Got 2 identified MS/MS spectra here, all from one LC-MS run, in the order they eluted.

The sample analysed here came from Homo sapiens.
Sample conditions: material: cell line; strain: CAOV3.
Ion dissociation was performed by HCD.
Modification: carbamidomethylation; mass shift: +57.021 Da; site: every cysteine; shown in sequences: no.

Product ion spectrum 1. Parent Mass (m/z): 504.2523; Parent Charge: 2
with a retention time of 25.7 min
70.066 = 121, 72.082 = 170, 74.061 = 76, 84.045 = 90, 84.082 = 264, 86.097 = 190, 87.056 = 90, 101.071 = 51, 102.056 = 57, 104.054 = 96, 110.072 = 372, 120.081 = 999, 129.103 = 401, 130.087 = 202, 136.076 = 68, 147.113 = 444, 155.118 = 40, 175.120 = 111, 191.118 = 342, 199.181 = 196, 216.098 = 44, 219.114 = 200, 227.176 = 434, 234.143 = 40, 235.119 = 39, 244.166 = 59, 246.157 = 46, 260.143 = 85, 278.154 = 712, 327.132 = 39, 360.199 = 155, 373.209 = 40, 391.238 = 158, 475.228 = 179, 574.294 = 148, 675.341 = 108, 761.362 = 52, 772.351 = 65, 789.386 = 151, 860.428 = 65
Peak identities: 175.120 = y1, 246.157 = y2, 360.199 = y3, 475.228 = y4, 574.294 = y5, 675.341 = y6, 789.386 = y7, 860.428 = y8, 219.114 = b2, 191.118 = a2, 72.082 = immonium V, 74.061 = immonium T, 87.056 = immonium N, 120.081 = immonium F
Call: FANTVDNAR - 99%
Monoisotopic mass: 1006.4832 Da; Precursor error: +6.8 ppm; Protein match: Keratin, type I cytoskeletal 18 (KRT18, P05783)

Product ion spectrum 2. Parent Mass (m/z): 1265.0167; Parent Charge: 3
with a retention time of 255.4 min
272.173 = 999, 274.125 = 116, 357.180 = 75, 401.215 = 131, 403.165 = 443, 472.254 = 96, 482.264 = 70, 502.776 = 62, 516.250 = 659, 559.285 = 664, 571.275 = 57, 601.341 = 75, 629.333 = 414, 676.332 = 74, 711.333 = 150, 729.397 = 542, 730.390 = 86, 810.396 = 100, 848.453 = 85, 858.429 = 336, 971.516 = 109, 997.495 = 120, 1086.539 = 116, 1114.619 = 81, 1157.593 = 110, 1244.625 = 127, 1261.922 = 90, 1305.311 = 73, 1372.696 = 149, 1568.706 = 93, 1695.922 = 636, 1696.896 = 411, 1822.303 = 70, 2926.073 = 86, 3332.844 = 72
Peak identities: 272.173 = y2, 401.215 = y3, 472.254 = y4, 559.285 = y5, 729.397 = y7, 858.429 = y8, 971.516 = y9, 1244.625 = y11, 1372.696 = y12, 1695.922 = y15, 848.453 = y15++, 1696.896 = b31++, 274.125 = internal IC, 403.165 = internal ICE, 482.264 = internal PEAAI, 516.250 = internal ICEL
Call: VGRICELLPEAAINDVYLAPLLQCLIEGLSAEPR - 90%
Monoisotopic mass: 3791.9954 Da; Precursor error: +8.7 ppm; Protein match: Importin subunit beta-1 (KPNB1, Q14974)